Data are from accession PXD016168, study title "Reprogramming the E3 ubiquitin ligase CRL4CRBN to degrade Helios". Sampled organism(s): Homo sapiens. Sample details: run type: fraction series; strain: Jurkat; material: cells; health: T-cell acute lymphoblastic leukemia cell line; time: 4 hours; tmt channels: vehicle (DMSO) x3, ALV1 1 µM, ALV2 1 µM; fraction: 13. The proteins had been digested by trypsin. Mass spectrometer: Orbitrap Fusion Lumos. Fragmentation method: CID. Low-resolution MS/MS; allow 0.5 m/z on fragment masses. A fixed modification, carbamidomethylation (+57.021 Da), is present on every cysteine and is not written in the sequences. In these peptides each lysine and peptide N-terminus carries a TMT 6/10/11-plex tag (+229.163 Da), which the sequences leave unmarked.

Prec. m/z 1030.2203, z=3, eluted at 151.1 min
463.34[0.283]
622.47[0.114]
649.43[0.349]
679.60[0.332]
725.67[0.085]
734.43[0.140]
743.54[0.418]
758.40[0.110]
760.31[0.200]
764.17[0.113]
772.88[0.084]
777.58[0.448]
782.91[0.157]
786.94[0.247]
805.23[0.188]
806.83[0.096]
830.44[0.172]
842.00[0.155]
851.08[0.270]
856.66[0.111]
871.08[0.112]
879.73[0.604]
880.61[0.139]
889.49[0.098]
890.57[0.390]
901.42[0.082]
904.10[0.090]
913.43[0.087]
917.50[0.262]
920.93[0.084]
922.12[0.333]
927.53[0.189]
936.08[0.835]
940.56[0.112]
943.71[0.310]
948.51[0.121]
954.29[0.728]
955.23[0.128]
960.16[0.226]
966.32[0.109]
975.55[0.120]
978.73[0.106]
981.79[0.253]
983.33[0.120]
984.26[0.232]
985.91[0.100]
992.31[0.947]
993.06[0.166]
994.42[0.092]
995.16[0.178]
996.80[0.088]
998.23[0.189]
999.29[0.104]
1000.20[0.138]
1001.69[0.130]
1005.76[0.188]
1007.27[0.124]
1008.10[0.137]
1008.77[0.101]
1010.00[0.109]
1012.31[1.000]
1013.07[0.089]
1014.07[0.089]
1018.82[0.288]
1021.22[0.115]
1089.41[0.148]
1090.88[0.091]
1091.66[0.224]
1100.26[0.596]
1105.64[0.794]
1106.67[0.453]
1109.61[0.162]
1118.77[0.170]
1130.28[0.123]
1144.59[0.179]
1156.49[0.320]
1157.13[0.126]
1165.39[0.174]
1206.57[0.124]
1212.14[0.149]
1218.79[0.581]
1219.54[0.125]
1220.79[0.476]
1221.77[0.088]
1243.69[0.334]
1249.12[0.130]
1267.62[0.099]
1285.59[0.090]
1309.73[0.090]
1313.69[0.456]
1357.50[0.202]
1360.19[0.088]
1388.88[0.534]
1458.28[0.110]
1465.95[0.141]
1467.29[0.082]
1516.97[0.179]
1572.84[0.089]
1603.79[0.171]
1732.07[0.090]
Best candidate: SQGLSQLYHNQSQGLLSQLQGQ[Deamidated]SK
Est. probability: 98%
Modified residues: deamidation on Q22; Formula: C127[13C]8H220N36[15N]2O44; Error: +1.2 ppm; Bond coverage: 17 of 23; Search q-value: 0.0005; Protein's organism: Homo sapiens; Order taken from the database: S1-Q6, S17-Q18
What each peak is:
mz,ion
463.34,y_2
622.47,b_9²⁺
649.43,y_4
679.60,b_10²⁺
743.54,b_11²⁺
777.58,y_5
786.94,b_12²⁺
830.44,b_6
842.00,b_13-H2O²⁺
851.08,b_13²⁺
879.73,b_14²⁺
890.57,y_6
936.08,b_15²⁺
943.71,b_7
992.31,y_16²⁺
1100.26,b_18²⁺
1105.64,y_8
1130.28,y_18²⁺
1156.49,b_19²⁺
1218.79,y_9
1220.79,b_20²⁺
1243.69,b_9
1249.12,b_21²⁺
1313.69,b_22²⁺
1357.50,b_23²⁺
1388.88,y_11
1516.97,y_12
1572.84,b_12
1732.07,y_14